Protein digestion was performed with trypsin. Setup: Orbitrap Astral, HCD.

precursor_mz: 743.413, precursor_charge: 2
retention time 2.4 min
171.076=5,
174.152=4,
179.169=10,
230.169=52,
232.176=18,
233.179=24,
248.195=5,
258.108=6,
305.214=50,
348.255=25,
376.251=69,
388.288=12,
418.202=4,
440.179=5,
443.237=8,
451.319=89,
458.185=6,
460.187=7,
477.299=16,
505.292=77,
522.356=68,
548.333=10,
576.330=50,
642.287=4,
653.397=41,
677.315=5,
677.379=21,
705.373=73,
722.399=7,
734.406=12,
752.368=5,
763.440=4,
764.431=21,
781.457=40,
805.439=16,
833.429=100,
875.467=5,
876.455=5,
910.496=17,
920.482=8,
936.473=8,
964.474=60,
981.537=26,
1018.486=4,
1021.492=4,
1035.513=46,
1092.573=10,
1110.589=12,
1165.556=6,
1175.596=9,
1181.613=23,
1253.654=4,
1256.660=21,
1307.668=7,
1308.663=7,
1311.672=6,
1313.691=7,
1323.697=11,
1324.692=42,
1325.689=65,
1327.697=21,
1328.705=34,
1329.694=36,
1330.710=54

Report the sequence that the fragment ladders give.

The precursor at m/z 743.413, charge 2+, has a neutral mass of 1484.811 Da.

y series from the C-terminal end, starting value H2O + H+ (19.018):
y1 451.319: +432.301 = K(+304.21)
y2 522.356: +71.037 = A
y3 653.397: +131.041 = M
y4 781.457: +128.060 = Q
y5 910.496: +129.039 = E
y6 981.537: +71.041 = A
y7 1110.589: +129.052 = E
From the last y ion to the intact peptide (MH+): 375.23 = A with the terminal +304.21

b-ion series, N-terminus onward, starting at 1.007 (a proton):
b1 376.251: +375.244 = A with the terminal +304.21
b2 505.292: +129.041 = E
b3 576.330: +71.038 = A
b4 705.373: +129.043 = E
b5 833.429: +128.056 = Q
b6 964.474: +131.045 = M
b7 1035.513: +71.039 = A
Whole peptide (MH+, less water) minus the last b ion: 432.30 = K(+304.21)

The peptide assignment is [TMTpro]-AEAEQMAK[TMTpro], for which the calculated mass is 1484.815 Da.

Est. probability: 0.99
Peak identities:
258.108  int. EQ
305.214  intact tag
348.255  a1
376.251  b1
451.319  y1
458.185  int. EAEQ
460.187  int. AEQM
477.299  a2
505.292  b2
522.356  y2
548.333  a3
576.330  b3
653.397  y3
677.379  a4
705.373  b4
734.406  precursor-H2O++
763.440  y4-H2O
764.431  y4-NH3
781.457  y4
805.439  a5
833.429  b5
910.496  y5
936.473  a6
964.474  b6
981.537  y6
1018.486  b7-NH3
1035.513  b7
1092.573  y7-H2O
1110.589  y7